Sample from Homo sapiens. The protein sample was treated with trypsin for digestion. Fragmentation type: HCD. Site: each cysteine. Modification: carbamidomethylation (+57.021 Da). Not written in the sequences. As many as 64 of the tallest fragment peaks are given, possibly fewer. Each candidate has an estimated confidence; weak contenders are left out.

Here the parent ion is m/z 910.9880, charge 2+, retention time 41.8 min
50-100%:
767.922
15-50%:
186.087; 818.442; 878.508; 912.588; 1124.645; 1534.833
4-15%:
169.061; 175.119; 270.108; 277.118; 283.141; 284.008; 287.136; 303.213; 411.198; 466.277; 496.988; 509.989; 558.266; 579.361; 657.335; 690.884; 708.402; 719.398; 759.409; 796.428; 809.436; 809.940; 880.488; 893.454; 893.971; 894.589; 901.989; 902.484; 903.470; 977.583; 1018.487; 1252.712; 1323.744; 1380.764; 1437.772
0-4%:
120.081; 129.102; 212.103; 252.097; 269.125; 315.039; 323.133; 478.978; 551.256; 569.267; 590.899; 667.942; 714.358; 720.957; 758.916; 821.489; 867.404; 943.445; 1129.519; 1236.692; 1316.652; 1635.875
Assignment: GQTPGGAQFVGLELYKR - 0.99
Explained intensity: 74% | Bonds covered: 15 of 16 | Source protein: Cullin-1 (CUL1, Q13616) | Location: 75-91 | Taxon: Homo sapiens | Neutral mass: 1819.961 Da | Residues the ladder does not order: G1-Q2
Assigned peaks:
imm(F) 120.08
b(2)-NH3 169.06
y(1) 175.12
b(2) 186.09
internal-PGG 212.10
b(3)-H2O 269.13
b(3)-NH3 270.11
internal-PGGA 283.14
b(3) 287.14
y(2) 303.21
internal-PGGAQ 411.20
y(3) 466.28
b(7)-H2O 551.26
internal-PGGAQF 558.27
b(7) 569.27
y(4) 579.36
y(12) 2+ 690.88
y(5) 708.40
y(13) 2+ 719.40
y(14)-H2O 2+ 758.92
y(14)-NH3 2+ 759.41
y(14) 2+ 767.92
y(15)-H2O 2+ 809.44
y(15)-NH3 2+ 809.94
y(15) 2+ 818.44
y(6) 821.49
y(7) 878.51
precursor-H2O 2+ 901.99
precursor-NH3 2+ 902.48
y(8) 977.58
y(9) 1124.65
y(10) 1252.71
y(11) 1323.74
y(12) 1380.76
y(13) 1437.77
y(14) 1534.83
y(15) 1635.88